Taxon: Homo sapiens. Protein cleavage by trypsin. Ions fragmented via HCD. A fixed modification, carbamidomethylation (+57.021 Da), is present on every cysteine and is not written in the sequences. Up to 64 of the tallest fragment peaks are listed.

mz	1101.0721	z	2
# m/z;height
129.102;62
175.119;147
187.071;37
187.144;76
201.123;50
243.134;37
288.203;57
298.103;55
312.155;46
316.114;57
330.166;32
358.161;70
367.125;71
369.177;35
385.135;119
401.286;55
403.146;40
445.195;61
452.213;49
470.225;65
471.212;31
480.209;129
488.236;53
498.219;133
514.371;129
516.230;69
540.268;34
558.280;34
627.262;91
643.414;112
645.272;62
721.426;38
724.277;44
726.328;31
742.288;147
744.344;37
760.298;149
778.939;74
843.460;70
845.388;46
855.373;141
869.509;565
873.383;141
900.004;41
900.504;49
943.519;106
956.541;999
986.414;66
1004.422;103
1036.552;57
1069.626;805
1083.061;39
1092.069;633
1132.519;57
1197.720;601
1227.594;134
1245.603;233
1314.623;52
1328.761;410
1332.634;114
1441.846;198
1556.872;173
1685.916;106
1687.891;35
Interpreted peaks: 956.541 y8; 1069.626 y9; 1092.069 parent-H2O++; 1197.720 y10; 869.509 y7; 1328.761 y11; 1245.603 b11; 1441.846 y12; 1556.872 y13; 760.298 b7; 175.119 y1; 742.288 b7-H2O; 873.383 b8; 855.373 b8-H2O; 1227.594 b11-H2O; 498.219 b5-H2O; 514.371 y4; 385.135 b4-H2O; 1332.634 b12; 643.414 y5; 1685.916 y14; 943.519 y16++; 1004.422 b9; 627.262 b6-H2O; 778.939 y13++; 358.161 int. LED; 843.460 y14++; 516.230 b5; 986.414 b9-H2O; 645.272 b6; 445.195 int. SLED; 1036.552 y18++; 288.203 y2; 1132.519 b10; 316.114 b3; 298.103 b3-H2O; 401.286 y3; 488.236 a5; 1314.623 b12-H2O; 201.123 int. SL; 900.504 y15++ isotope; 312.155 int. ESL-H2O; 845.388 a8; 900.004 y15++; 403.146 b4; 721.426 y12++; 187.071 b2; 243.134 int. LE; 330.166 int. ESL
Putative peptide: EGESLEDLMKLSPEELLLR - firm
Modified residues: none
Share of listed intensity explained: 91%
Cleavages seen: 17 of 18
Protein match: Plastin-2 (LCP1, P13796)
Residues: 254-272
Taxon: Homo sapiens
Observed mass: 2200.130 Da